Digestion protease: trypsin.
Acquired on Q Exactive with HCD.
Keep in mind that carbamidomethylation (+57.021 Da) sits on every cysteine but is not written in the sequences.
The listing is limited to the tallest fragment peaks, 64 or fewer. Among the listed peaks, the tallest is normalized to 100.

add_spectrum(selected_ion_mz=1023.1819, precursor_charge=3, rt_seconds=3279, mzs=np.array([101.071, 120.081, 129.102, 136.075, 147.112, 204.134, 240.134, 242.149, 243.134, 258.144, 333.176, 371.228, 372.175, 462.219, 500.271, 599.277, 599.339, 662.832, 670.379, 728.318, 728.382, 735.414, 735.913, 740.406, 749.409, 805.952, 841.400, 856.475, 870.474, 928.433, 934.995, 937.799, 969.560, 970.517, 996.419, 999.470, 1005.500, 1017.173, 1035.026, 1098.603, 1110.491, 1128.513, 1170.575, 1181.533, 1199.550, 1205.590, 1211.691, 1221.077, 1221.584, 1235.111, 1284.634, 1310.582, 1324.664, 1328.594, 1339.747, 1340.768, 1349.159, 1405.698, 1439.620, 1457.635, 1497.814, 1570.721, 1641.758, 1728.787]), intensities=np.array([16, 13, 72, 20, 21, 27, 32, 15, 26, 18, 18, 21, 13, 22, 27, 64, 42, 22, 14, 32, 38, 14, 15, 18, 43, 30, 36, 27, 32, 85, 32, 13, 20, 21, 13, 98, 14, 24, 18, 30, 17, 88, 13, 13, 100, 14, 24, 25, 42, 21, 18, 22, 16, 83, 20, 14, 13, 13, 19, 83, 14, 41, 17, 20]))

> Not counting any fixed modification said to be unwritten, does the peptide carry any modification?
Yes. To report: deamidation on Q2.

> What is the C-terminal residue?
Lysine, written K.

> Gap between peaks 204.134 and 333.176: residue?
A residue mass of 129.043, that of glutamate (E), matches the observed gap of 129.042.

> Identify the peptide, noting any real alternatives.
{"KQ(deam)LEVEKLELQSALEEAEASLEHEEGK": "99%"}

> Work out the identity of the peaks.
Imm-Q 101.071
y1-H2O 129.102
y1 147.112
y2 204.134
b2-H2O 240.134
int. LQ 242.149
int. Q(deam)L 243.134
b2 258.144
y3 333.176
b3 371.228
int. Q(deam)LE 372.175
y4 462.219
b4 500.271
y5 599.277
b5 599.339
b11^2+ 670.379
y6 728.318
b6 728.382
b13-H2O^2+ 740.406
b13^2+ 749.409
b14^2+ 805.952
y7 841.400
b7 856.475
b15^2+ 870.474
y8 928.433
b16^2+ 934.995
b8 969.560
b17^2+ 970.517
y9 999.470
prec-H2O^3+ 1017.173
b18^2+ 1035.026
b9 1098.603
y10 1128.513
y21^2+ 1170.575
y11-H2O 1181.533
y11 1199.550
b10 1211.691
y23^2+ 1284.634
y12-H2O 1310.582
y12 1328.594
b11 1339.747
y24^2+ 1349.159
y25^2+ 1405.698
y13-H2O 1439.620
y13 1457.635
b13 1497.814
y14 1570.721
y15 1641.758
y16 1728.787

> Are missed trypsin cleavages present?
2, after K1 and K7.

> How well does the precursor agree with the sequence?
The calculated m/z is 1023.1821, so the error is -0.2 ppm.